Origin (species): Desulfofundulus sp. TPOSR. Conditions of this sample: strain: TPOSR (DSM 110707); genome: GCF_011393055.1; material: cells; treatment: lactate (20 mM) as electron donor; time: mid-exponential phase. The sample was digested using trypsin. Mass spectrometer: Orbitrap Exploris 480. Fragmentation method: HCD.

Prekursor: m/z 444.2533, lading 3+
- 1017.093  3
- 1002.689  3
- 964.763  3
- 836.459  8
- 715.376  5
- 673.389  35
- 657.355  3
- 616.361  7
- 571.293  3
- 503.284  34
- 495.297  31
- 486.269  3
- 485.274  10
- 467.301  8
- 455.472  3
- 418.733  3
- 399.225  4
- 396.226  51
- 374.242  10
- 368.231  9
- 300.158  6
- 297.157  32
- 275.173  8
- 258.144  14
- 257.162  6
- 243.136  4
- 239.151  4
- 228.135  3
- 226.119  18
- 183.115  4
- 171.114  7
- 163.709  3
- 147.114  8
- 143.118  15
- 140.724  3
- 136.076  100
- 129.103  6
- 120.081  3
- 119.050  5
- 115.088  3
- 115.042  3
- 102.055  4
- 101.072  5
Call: PQAVVYGIEVQK
Match confidence: very strong
Modified residues: none; Calculated mass: 1329.7293 Da; Precursor error: +6.6 ppm; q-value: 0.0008; From protein: Acetyltransferase (SAMN02745219_01243, A0A1M6ELP2); Position in protein: 541-552; Measured neutral mass: 1329.738 Da; Peptide ends: one end was not made by the enzyme; Residues the ladder does not order: P1-Q2
Annotated peaks: 101.072 (Q immonium), 102.055 (E immonium), 129.103 (y1-H2O), 136.076 (Y immonium), 143.118 (internal AV-CO), 147.114 (y1), 171.114 (internal AV), 226.119 (b2), 228.135 (internal VQ), 243.136 (y4-H2O²⁺), 257.162 (y2-H2O), 258.144 (y2-NH3), 275.173 (y2), 297.157 (b3), 300.158 (internal GIE), 368.231 (a4), 374.242 (y3), 396.226 (b4), 399.225 (internal GIEV), 418.733 (y7²⁺), 467.301 (a5), 485.274 (y4-H2O), 495.297 (b5), 503.284 (y4), 616.361 (y5), 673.389 (y6), 715.376 (b7), 836.459 (y7)